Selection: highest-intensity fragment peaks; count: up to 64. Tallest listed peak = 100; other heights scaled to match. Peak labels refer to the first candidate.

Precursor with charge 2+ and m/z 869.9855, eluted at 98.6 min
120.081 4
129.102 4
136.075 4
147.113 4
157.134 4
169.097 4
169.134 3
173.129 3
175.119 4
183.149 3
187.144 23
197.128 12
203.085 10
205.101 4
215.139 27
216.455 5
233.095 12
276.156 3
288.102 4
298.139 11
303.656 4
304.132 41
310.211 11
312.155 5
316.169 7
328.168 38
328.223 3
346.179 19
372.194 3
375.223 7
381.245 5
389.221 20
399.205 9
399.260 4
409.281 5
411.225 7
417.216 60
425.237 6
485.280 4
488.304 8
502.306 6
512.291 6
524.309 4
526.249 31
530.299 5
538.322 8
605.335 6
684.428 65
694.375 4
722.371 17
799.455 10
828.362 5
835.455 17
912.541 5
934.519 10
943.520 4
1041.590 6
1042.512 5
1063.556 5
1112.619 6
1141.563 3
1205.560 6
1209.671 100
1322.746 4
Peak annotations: 147.113 y1; 276.156 y2; 375.223 y3; 488.304 y4; 684.428 y6; 799.455 y7; 912.541 y8; 1041.590 y9; 1112.619 y10; 1209.671 y11; 605.335 y11^2+; 1322.746 y12; 215.139 b2; 346.179 b3; 417.216 b4; 530.299 b5; 129.102 y1-H2O; 197.128 b2-H2O; 328.168 b3-H2O; 399.205 b4-H2O; 512.291 b5-H2O; 187.144 a2; 389.221 a4; 502.306 a5; 169.097 internal PA; 203.085 internal MA; 205.101 internal TM-CO; 233.095 internal TM; 298.139 internal PAE; 304.132 internal TMA; 310.211 internal PVI; 312.155 internal DPV; 316.169 internal MAI; 409.281 internal PVIV; 411.225 internal IPAE; 425.237 internal IDPV; 526.249 internal PAEID; 538.322 internal PVIVE
Leading candidate: ITMAIPAEIDPVIVEK
Est. probability: 99%
Mods: none
Calculated mass: 1737.9587 Da
Error: -1.3 ppm
Explained intensity: 82%
Bonds covered: 13 of 15
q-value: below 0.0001
Observed mass: 1737.956 Da
Order not fixed by the main ion series: I1-T2, P11-V12

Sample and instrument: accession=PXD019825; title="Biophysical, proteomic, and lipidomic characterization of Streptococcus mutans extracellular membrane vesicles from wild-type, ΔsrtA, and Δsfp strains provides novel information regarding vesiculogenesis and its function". Sample: Streptococcus mutans serotype C. Sample details: material: cytoplasmic membrane; medium: Terleckyj defined medium; genotype: wild type. Enzymatic digestion was performed using trypsin. Acquired on Q Exactive HF.